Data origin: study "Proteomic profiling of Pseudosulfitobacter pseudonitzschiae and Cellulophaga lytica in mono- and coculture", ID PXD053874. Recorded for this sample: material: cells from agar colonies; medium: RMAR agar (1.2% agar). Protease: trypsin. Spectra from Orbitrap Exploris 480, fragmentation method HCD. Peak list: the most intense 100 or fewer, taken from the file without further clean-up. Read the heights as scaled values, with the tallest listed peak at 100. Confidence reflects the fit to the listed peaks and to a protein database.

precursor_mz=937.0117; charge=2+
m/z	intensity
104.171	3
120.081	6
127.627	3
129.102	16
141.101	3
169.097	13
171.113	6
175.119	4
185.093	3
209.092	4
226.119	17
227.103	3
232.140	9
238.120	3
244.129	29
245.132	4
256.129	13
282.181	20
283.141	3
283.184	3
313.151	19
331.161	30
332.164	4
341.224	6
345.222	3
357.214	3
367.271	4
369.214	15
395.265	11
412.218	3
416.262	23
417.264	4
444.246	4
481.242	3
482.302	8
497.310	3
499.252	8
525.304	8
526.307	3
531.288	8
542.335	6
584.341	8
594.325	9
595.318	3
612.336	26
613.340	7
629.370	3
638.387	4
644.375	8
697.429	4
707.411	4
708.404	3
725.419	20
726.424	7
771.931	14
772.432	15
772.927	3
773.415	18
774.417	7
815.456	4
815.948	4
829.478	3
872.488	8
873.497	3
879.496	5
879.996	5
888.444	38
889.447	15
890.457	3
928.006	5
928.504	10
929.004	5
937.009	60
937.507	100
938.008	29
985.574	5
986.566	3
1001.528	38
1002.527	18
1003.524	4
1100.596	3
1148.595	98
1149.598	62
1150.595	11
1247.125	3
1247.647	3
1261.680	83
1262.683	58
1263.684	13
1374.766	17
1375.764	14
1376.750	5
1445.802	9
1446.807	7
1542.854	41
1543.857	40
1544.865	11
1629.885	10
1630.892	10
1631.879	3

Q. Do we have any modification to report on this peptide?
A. No reportable modification.

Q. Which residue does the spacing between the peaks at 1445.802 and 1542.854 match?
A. The step is 97.052; proline (P) has residue mass 97.053 and matches it.

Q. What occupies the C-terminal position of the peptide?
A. R, arginine.

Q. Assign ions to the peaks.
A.
y1 +R 175.119
y2 +G 232.140
y3 +I 345.222
y4 +A 416.262
y5 +D 531.288
y6 +I 644.375
y7 +E 773.415
y8 +D 888.444
y9 +I 1001.528
y10 +F 1148.595
y11 +I 1261.680
y12 +I 1374.766
y13 +A 1445.802
y14 +P 1542.854
y14(2+) 771.931
y15 +S 1629.885
y16(2+) +K 879.496
b2 +DK 244.129
b3 +S 331.161
b5 +PA 499.252
b6 +I 612.336
b7 +I 725.419
b8 +F 872.488
b9 +I 985.574
b10 +D 1100.596
b2-H2O 226.119
b2-NH3 227.103
b3-H2O 313.151
b5-H2O 481.242
b6-H2O 594.325
b7-H2O 707.411
a6 584.341
a7 697.429
precursor-H2O(2+) 928.006
precursor(2+) 937.009
PA-CO internal 141.101
PA internal 169.097
IG internal 171.113
SP internal 185.093
SPA-H2O internal 238.120
SPA internal 256.129
PAI internal 282.181
SPAI internal 369.214
PAII internal 395.265
PAIIF internal 542.335
F immonium 120.081
b2 M+1 245.132
PAI internal M+1 283.184
b3 M+1 332.164
y4 M+1 417.264
b6 M+1 613.340
b7 M+1 726.424
y14(2+) M+1 772.432
y14(2+) M+2 772.927
y7 M+1 774.417
b8 M+1 873.497
y16(2+) M+1 879.996
y8 M+1 889.447
y8 M+2 890.457
precursor-H2O(2+) M+1 928.504
precursor-H2O(2+) M+2 929.004
precursor(2+) M+1 937.507
precursor(2+) M+2 938.008
y9 M+1 1002.527
y9 M+2 1003.524
y10 M+1 1149.598
y10 M+2 1150.595
y11 M+1 1262.683
y11 M+2 1263.684
y12 M+1 1375.764
y13 M+1 1446.807
y14 M+1 1543.857
y14 M+2 1544.865
y15 M+1 1630.892

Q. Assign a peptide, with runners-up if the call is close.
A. DKSPAIIFIDEIDAIGR
Conf.: 0.99